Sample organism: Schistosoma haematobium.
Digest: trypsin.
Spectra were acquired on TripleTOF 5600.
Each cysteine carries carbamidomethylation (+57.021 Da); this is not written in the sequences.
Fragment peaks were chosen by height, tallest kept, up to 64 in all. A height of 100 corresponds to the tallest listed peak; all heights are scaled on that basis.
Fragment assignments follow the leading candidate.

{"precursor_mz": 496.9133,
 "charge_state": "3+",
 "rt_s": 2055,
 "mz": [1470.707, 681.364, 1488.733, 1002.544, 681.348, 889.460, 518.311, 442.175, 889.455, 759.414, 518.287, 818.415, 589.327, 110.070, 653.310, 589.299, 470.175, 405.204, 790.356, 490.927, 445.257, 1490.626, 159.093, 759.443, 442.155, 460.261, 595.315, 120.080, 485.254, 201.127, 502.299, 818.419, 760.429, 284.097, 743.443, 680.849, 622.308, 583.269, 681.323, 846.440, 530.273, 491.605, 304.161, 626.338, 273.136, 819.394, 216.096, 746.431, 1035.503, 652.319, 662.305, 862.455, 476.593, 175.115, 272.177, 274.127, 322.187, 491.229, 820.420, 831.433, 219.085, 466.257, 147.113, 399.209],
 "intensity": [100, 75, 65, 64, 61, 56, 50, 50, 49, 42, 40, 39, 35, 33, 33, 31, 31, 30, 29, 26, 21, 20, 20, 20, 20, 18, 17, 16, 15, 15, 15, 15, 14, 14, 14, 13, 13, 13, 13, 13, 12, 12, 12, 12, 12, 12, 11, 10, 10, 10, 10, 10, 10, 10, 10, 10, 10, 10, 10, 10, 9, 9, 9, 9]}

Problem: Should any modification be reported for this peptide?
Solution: The answer is no.

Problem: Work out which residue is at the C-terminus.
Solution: Arginine, written R.

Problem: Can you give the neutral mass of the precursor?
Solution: 1487.718 Da [(m/z − 1.00728) × 3].

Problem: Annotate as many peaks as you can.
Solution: 110.070 imm H | 159.093 imm W | 304.161 y2 | 322.187 internal LAH | 405.204 y3 | 470.175 b4-NH3 | 485.254 internal LAHY | 491.229 precursor-NH3+++ | 518.287 y4 | 652.319 y10++ | 653.310 b6-H2O | 680.849 y11++ | 681.364 y5 | 790.356 b7-H2O | 818.415 y6 | 889.455 y7 | 1002.544 y8

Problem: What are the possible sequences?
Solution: QGDWLAHYLTER
Conf.: firm

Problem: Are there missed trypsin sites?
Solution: No, none.